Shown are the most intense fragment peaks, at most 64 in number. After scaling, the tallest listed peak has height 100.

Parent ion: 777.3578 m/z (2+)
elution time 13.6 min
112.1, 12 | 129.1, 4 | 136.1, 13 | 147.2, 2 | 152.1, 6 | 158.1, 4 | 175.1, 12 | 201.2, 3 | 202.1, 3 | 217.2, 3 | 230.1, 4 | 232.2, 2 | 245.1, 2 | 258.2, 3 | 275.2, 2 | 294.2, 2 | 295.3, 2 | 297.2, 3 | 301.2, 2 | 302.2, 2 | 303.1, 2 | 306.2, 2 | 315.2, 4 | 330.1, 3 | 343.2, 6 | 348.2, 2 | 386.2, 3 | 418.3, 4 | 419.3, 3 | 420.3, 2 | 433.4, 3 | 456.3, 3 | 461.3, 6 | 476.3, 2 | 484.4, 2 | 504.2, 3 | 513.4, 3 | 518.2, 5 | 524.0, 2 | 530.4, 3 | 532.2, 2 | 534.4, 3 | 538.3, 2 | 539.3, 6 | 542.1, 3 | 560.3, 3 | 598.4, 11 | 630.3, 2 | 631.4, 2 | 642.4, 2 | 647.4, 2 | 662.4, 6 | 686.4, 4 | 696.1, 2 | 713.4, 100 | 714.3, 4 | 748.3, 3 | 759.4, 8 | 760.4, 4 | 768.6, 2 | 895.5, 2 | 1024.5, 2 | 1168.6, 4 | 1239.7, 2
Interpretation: ISNAGSEFTENEQK (0.90)
Molecular formula: C64H100N18O27; Calculated mass: 1552.7005 Da; Precursor error: +0.3 ppm; Matched intensity: 13%; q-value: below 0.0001; Protein: HTH-type transcriptional regulator MurR (murR, P77245); Position in protein: 7-20; Organism: Escherichia coli; Measured neutral mass: 1552.701 Da; Residues the ladder does not order: I1-S2, G5-S6, N11-E12
Fragment annotation:
m/z 147.2: y1
m/z 275.2: y2
m/z 518.2: y4
m/z 647.4: y5
m/z 748.3: y6
m/z 895.5: y7
m/z 1024.5: y8
m/z 1168.6: y10
m/z 201.2: b2
m/z 315.2: b3
m/z 530.4: b6
m/z 129.1: y1-H2O
m/z 258.2: y2-NH3
m/z 630.3: y5-NH3
m/z 297.2: b3-H2O

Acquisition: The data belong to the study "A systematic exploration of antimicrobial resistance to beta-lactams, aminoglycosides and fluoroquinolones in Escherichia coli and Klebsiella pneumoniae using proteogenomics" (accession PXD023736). The origin of the sample is Escherichia coli. Overnight Mueller-Hinton II broth cultures pelleted; lysis in deoxycholate buffer with heat and sonication, reduction, alkylation, acetone precipitation, trypsin digestion; nano-LC C18 90-min gradient, Orbitrap Fusion Lumos DDA, HCD with ion trap MS/MS. Sample details: material: cell pellet; medium: Mueller-Hinton II broth; time: overnight culture. Protease for the digest: trypsin. Fragmentation by HCD; spectra measured on Orbitrap Fusion Lumos. Fragment m/z values are accurate only to about 0.5.